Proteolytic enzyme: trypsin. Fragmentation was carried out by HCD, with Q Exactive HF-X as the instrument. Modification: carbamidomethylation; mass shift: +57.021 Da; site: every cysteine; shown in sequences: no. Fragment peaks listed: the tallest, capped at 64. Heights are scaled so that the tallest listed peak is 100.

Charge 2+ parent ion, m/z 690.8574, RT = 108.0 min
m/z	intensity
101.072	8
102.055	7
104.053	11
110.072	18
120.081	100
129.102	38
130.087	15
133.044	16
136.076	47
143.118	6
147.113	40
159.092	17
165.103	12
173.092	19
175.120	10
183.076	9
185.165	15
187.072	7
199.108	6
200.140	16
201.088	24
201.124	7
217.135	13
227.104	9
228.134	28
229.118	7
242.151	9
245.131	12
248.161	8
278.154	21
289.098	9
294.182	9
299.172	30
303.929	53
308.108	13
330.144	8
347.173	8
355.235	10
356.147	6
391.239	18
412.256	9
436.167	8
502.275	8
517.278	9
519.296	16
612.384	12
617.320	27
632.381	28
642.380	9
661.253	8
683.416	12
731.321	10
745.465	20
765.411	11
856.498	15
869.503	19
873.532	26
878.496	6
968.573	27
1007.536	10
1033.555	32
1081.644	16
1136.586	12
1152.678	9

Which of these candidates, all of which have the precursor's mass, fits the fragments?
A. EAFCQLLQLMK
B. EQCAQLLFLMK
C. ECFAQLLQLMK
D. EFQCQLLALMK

It's A: EAFCQLLQLMK.

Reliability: almost certain
Ion assignments: Q immonium = 101.072 | a1 = 102.055 | M immonium = 104.053 | F immonium = 120.081 | y1-H2O = 129.102 | y1-NH3 = 130.087 | C(cam) immonium = 133.044 | y1 = 147.113 | a2 = 173.092 | b2-H2O = 183.076 | b2 = 201.088 | int. LM-CO = 217.135 | int. QL = 242.151 | int. LM = 245.131 | y2 = 278.154 | int. CQ = 289.098 | int. FC = 308.108 | b3-H2O = 330.144 | int. QLL = 355.235 | y3 = 391.239 | int. FCQ = 436.167 | y4-NH3 = 502.275 | y8²⁺ = 517.278 | y4 = 519.296 | y5 = 632.381 | b6-H2O = 731.321 | y6 = 745.465 | y7-NH3 = 856.498 | y7 = 873.532 | y8 = 1033.555